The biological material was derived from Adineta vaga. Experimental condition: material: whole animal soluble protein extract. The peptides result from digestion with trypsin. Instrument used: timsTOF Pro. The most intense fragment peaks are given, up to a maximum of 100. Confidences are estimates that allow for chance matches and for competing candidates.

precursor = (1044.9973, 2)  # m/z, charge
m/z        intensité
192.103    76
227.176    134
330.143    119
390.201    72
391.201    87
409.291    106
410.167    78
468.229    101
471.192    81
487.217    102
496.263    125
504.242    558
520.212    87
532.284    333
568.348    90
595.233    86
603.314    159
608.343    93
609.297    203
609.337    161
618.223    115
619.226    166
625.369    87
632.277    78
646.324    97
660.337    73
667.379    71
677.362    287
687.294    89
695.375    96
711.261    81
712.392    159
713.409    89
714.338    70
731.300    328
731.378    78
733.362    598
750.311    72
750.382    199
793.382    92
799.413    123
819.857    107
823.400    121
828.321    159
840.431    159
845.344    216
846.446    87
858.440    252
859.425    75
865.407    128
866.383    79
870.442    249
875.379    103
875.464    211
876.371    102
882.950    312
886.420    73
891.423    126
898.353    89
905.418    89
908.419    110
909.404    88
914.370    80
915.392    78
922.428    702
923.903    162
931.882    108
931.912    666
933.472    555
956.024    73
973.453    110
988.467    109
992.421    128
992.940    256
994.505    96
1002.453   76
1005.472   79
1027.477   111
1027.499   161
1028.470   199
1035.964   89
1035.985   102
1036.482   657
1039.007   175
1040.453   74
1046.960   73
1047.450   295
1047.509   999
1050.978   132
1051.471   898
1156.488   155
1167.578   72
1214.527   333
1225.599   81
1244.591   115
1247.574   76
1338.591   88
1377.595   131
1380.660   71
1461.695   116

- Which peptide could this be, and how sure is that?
  LILNNGSYYEGDFVNNEK
Probability: 99%

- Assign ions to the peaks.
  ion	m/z
b2	227.176
y3	390.201
internal GSYY	471.192
y4-17	487.217
y4	504.242
b5	568.348
y5	603.314
b6-17	608.343
b6	625.369
b7-17	695.375
b7	712.392
y6-17	733.362
y6	750.382
b8-17	858.440
y7	865.407
y15(2+)	875.379
b8	875.464
y8	922.428
y16(2+)	931.912
y17(2+)	988.467
parent-18(2+)	1035.985
parent-17(2+)	1036.482
y9	1051.471
b10	1167.578
y10	1214.527
y11	1377.595

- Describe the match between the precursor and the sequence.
  Error 0.0 ppm vs. calculated m/z 1044.9973.

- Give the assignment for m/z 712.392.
  You are looking at b7 at m/z 712.392, which corresponds to the first 7 residues (LILNNGS), charge 1+.

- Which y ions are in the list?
  y3, y4, y5, y6, y7, y8, y9, y10, y11, y15, y16 and y17.